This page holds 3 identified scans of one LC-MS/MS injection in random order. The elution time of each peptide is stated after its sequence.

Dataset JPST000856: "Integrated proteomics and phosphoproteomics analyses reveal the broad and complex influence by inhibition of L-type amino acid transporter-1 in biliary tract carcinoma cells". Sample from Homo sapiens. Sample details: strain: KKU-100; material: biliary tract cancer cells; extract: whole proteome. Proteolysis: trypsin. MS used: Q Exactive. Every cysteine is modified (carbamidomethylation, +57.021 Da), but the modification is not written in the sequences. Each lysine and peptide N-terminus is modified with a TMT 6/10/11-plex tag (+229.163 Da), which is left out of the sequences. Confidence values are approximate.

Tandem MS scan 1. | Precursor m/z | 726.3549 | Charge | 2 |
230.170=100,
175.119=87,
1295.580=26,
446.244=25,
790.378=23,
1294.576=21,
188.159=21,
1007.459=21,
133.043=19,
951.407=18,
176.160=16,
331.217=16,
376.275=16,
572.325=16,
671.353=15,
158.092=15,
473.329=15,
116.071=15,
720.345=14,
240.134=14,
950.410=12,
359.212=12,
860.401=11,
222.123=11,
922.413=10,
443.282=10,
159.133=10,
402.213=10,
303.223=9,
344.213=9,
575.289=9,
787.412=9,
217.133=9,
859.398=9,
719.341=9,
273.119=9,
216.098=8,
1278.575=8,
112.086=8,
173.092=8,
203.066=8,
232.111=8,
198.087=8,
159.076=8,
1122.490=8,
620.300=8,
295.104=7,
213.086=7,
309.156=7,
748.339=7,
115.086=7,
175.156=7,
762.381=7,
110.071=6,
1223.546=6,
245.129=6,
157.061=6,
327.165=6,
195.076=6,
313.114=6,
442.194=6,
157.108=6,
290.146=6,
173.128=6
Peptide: TDESGACVIDR
How sure: 99%
Annotation: imm R-NH3 (112.086) | imm C(cam) (133.043) | y1-H2O (157.108) | y1-NH3 (158.092) | y1 (175.119) | SGA-H2O internal (198.087) | SGA internal (216.098) | intact tag (230.170) | y2-NH3 (273.119) | y2 (290.146) | a1 (303.223) | b1 (331.217) | b2 (446.244) | b3 (575.289) | b5 (719.341) | a6 (762.381) | b6 (790.378) | y8-NH3 (860.401) | a7 (922.413) | b7 (950.410)
Eluted at 57.2 min

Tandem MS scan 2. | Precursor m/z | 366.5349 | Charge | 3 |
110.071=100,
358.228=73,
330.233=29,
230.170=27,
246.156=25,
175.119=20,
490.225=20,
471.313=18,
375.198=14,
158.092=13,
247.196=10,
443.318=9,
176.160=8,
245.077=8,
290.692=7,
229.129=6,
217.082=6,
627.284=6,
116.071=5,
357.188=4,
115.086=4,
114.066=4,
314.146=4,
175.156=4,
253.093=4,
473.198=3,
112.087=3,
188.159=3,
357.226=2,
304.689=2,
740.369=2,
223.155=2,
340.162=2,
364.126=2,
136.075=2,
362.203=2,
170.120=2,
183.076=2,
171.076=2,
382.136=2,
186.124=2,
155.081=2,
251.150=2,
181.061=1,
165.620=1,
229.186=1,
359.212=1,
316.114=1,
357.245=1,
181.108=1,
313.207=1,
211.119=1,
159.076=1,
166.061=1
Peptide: QLHDEAR
How sure: 99%
Annotation: imm H (110.071) | imm R-NH3 (112.087) | y1-NH3 (158.092) | y1 (175.119) | DE-CO internal (217.082) | LH-CO internal (223.155) | y2-NH3 (229.129) | intact tag (230.170) | DE internal (245.077) | y2 (246.156) | LH internal (251.150) | HD internal (253.093) | b3 2+ (304.689) | y5 2+ (314.146) | DEA internal (316.114) | a1 (330.233) | y3-H2O (357.188) | b1 (358.228) | b4 2+ (362.203) | HDE-H2O internal (364.126) | y3 (375.198) | HDE internal (382.136) | a2 (443.318) | b2 (471.313) | y4-NH3 (473.198) | y4 (490.225) | y5 (627.284) | y6 (740.369)
Eluted at 31.9 min

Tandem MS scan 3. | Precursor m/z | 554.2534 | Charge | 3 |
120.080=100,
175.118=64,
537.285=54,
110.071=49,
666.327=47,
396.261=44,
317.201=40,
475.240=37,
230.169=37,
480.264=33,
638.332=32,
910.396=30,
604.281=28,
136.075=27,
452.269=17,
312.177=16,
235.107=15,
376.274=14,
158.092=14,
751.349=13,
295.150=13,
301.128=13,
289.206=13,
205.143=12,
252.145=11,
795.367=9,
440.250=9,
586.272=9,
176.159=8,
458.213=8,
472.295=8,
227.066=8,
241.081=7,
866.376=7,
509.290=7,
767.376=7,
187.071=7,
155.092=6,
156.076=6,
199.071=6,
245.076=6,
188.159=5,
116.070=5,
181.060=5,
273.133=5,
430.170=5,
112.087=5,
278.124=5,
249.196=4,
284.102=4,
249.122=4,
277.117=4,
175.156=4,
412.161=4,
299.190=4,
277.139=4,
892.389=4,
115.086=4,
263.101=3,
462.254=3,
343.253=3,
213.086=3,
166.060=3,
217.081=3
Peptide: SYGEEDFEYHR
How sure: 99%
Annotation: imm H (110.071) | imm R-NH3 (112.087) | imm F (120.080) | imm Y (136.075) | y1-NH3 (158.092) | y1 (175.118) | GE internal (187.071) | ED-CO internal (217.081) | ED-H2O internal (227.066) | intact tag (230.169) | DF-CO internal (235.107) | ED internal (245.076) | FE-CO internal (249.122) | DF internal (263.101) | YH-CO internal (273.133) | FE internal (277.117) | a1 (289.206) | y2-NH3 (295.150) | YH internal (301.128) | y2 (312.177) | b1 (317.201) | EYH-H2O internal (412.161) | EYH internal (430.170) | a2 (452.269) | y3-NH3 (458.213) | b2-H2O (462.254) | y3 (475.240) | b2 (480.264) | a3 (509.290) | b3 (537.285) | y4-H2O (586.272) | y4 (604.281) | a4 (638.332) | b4 (666.327) | y5 (751.349) | a5 (767.376) | b5 (795.367) | y6 (866.376) | b6-H2O (892.389) | b6 (910.396)
Eluted at 70.8 min